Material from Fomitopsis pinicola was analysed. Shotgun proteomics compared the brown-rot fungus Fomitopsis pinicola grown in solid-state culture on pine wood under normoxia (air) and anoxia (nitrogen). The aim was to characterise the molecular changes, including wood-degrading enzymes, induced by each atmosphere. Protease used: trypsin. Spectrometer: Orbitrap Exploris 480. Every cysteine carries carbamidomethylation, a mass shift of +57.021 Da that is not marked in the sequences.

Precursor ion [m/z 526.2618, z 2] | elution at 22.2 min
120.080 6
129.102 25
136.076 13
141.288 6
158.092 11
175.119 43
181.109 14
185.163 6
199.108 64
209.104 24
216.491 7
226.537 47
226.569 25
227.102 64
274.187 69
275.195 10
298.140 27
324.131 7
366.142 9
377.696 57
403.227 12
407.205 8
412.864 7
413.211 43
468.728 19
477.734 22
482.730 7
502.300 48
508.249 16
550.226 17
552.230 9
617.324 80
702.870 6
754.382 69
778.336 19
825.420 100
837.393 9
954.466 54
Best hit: PEAHDVEVR, 99%
Modifications: none; Theoretical neutral mass: 1050.5094 Da; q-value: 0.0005; Neutral mass: 1050.509 Da; Specificity: one end was not made by the enzyme; Order taken from the database: none
Peak assignments: 158.092 (y1-NH3); 175.119 (y1); 181.109 (AH-CO internal); 199.108 (a2); 209.104 (AH internal); 227.102 (b2); 274.187 (y2); 298.140 (b3); 324.131 (AHD internal); 377.696 (y6 2+); 403.227 (y3); 413.211 (y7 2+); 468.728 (y8-H2O 2+); 477.734 (y8 2+); 502.300 (y4); 550.226 (b5); 617.324 (y5); 754.382 (y6); 778.336 (b7); 825.420 (y7); 954.466 (y8)